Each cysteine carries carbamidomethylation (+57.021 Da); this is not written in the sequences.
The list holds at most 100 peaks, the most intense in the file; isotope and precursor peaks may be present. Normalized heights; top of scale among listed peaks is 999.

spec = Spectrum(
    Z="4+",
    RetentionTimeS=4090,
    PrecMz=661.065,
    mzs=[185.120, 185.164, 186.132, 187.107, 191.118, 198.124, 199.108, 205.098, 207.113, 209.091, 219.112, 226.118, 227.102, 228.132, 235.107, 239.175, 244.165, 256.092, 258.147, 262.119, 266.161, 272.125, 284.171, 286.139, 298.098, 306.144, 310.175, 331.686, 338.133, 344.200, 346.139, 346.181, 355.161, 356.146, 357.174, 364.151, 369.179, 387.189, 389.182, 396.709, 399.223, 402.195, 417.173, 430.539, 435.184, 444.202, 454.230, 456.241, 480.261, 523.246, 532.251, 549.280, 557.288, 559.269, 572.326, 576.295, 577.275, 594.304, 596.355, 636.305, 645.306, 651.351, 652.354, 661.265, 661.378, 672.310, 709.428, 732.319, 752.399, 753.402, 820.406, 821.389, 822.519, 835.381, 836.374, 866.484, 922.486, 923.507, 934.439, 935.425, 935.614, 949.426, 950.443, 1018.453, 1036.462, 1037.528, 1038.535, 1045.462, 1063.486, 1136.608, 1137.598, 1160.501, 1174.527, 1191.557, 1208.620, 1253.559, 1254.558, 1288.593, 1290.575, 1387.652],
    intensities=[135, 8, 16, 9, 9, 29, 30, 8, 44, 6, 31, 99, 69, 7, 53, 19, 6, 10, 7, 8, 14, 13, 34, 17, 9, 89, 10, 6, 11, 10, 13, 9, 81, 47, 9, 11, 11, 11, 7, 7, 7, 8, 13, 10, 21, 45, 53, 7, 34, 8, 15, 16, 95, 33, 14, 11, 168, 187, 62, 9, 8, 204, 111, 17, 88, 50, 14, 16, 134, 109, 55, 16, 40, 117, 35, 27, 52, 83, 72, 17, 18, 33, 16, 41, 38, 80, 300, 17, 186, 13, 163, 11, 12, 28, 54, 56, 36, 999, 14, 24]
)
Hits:
  KFGFNPEESFAVPQEVYDLCHK 99%
Molecular formula: C121H173N29O36S; Theoretical neutral mass: 2640.2319 Da; Cleavages seen: 16 of 21; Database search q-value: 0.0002; From protein: Transketolase (SMACR_04018, A0A8S8ZPE7); Location: 280-301; Species: Sordaria macrospora; Measured neutral mass: 2640.231 Da; Peptide ends: one end was not made by the enzyme; Order not fixed by the main ion series: K1-F4, F10-A11, H21-K22
Ions assigned: 191.118 (internal-FA-CO), 198.124 (internal-PQ-CO), 199.108 (internal-PE-CO), 205.098 (internal-FG), 207.113 (internal-SF-CO), 209.091 (internal-PE-H2O), 219.112 (internal-FA), 226.118 (internal-PQ), 227.102 (internal-PE), 235.107 (internal-SF), 262.119 (internal-FN), 266.161 (y2-H2O), 284.171 (y2), 298.098 (internal-CH), 306.144 (internal-SFA), 338.133 (internal-PEE-H2O), 346.139 (internal-ESF-H2O), 346.181 (b6^2+), 355.161 (y8^3+), 356.146 (internal-PEE), 357.174 (internal-QEV), 364.151 (internal-ESF), 402.195 (b7-NH3^2+), 435.184 (internal-ESFA), 444.202 (y3), 454.230 (internal-VPQE), 480.261 (b4), 523.246 (y8-H2O^2+), 532.251 (y8^2+), 557.288 (y4), 576.295 (b5-H2O), 577.275 (b5-NH3), 594.304 (b5), 672.310 (y5), 732.319 (internal-PQEVYD), 820.406 (b7), 835.381 (y6), 934.439 (y7), 949.426 (b8), 1018.453 (b9-H2O), 1036.462 (b9), 1045.462 (y8-H2O), 1063.486 (y8), 1174.527 (y9-NH3), 1191.557 (y9), 1288.593 (y10), 1387.652 (y11)

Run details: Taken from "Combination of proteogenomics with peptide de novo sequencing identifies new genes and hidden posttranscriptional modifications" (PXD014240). The sample is from Sordaria macrospora. Recorded for this sample: strain: R19027 (wild type); genotype: wild type; genome: PRJNA391581; material: mycelium; time: 7 days; medium: BMM liquid medium; method: trypsin digestion, pH 8. Proteins were cut into peptides with trypsin.